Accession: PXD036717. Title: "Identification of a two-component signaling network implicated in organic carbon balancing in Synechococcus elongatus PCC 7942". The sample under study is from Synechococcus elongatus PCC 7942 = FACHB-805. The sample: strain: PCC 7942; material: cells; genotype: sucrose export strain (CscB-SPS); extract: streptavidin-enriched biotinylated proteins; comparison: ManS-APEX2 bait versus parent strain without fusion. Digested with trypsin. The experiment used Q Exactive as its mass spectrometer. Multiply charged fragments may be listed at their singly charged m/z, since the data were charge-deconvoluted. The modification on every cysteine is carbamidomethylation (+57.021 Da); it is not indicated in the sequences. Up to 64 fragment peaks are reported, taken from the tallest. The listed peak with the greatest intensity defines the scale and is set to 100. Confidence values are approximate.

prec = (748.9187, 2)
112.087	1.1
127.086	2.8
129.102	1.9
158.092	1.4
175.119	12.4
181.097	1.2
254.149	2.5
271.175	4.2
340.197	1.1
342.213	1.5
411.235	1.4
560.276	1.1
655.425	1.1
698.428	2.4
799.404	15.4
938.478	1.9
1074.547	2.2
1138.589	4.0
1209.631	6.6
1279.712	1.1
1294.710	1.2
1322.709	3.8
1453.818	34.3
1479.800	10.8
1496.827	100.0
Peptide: VK[Carbamyl]ASLRPAAGAQER
Match probability: 35%
Measured neutral mass: 1495.823 Da
Labelled peaks: y1 (175.119), y5 (560.276), y8 (799.404), b2 (271.175), b3 (342.213), b6 (698.428), b13 (1322.709), y1-NH3 (158.092), y9-NH3 (938.478), y11-NH3 (1138.589), y12-NH3 (1209.631), b2-NH3 (254.149), b4-H2O (411.235), a13 (1294.710), precursor (1496.827), immonium R-NH3 (112.087)